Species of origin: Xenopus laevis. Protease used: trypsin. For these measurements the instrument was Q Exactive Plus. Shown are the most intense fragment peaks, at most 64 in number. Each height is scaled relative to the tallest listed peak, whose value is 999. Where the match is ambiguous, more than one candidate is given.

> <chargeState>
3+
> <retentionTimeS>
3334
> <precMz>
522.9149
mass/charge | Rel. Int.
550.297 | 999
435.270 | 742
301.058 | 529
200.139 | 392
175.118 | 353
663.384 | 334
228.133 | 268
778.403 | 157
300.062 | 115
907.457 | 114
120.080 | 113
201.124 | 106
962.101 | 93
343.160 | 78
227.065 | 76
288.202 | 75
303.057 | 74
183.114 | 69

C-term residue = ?
Arginine (R).

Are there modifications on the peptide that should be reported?
None to report.

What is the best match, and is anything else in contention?
NLDSTEEDLDFLR
Probability: 99%

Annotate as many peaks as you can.
imm F at 120.08, y1+ at 175.12, a2+ at 200.14, b2+ at 228.13, y2+ at 288.20, b3+ at 343.16, y3+ at 435.27, y4+ at 550.30, y5+ at 663.38, y6+ at 778.40, y7+ at 907.46

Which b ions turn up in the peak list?
b2 and b3.

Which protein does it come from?
Prefoldin subunit 3 (vbp1.L, Q7SYV4), residues 149 to 161 (not unique: other genes encoding it, 1).

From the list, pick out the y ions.
y1, y2, y3, y4, y5, y6 and y7.

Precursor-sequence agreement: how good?
Compared with the calculated m/z (522.9143), the error amounts to +1.2 ppm.